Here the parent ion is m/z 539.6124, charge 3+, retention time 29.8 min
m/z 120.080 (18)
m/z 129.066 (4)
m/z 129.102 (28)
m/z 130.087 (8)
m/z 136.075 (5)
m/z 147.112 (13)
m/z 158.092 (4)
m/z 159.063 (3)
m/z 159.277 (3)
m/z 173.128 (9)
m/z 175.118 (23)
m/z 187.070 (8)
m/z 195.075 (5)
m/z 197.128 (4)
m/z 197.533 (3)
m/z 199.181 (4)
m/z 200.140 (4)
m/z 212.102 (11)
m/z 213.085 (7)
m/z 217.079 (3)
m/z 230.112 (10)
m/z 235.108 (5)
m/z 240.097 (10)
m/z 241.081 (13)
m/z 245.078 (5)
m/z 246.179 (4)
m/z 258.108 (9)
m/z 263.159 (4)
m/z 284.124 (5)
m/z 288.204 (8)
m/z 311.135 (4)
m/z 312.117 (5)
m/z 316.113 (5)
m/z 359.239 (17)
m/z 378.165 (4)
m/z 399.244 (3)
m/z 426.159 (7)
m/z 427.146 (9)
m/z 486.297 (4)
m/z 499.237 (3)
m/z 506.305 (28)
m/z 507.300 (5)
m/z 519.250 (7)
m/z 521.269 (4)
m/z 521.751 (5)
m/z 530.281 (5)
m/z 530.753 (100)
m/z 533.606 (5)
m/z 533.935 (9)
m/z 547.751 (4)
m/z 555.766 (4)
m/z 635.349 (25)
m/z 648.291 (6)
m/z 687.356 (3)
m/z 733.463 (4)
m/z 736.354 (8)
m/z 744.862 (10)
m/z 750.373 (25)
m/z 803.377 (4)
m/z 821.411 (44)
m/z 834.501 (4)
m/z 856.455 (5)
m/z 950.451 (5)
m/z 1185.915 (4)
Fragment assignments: {"147.112": "y1 +K", "246.179": "y2 +V", "507.300": "y4 +FN", "733.463": "y6 +LL", "834.501": "y7 +T", "486.297": "y8 2+ +H", "687.356": "y12 2+", "744.862": "y13 2+ +D", "499.237": "b9 2+", "555.766": "b10 2+ +L", "129.102": "y1-H2O", "130.087": "y1-NH3", "736.354": "y13-NH3 2+", "284.124": "b3-NH3", "235.108": "b5-NH3 2+", "533.606": "precursor-H2O 3+", "533.935": "precursor-NH3 3+", "120.080": "imm F"}
Best hit: KDGQGC[Carbamidomethyl]HTLLFNVK (99%)
Molecular formula: C70H113N21O21S
Precursor mass error: +0.8 ppm
Bond coverage: 9 of 13
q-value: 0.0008
Taxon: Caenorhabditis elegans
Measured neutral mass: 1615.815 Da
Order not shown by the fragments: G3-C6, F11-N12

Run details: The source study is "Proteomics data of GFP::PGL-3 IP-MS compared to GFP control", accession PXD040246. Species: Caenorhabditis elegans. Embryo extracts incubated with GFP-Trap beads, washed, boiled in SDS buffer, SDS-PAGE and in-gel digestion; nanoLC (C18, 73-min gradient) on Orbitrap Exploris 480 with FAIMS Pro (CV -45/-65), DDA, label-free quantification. Recorded for this sample: material: embryos; treatment: heat stress (26 °C); extract: GFP-Trap immunoprecipitation. Enzymatic digestion was performed using trypsin. Spectra were recorded on Orbitrap Exploris 480 using HCD fragmentation.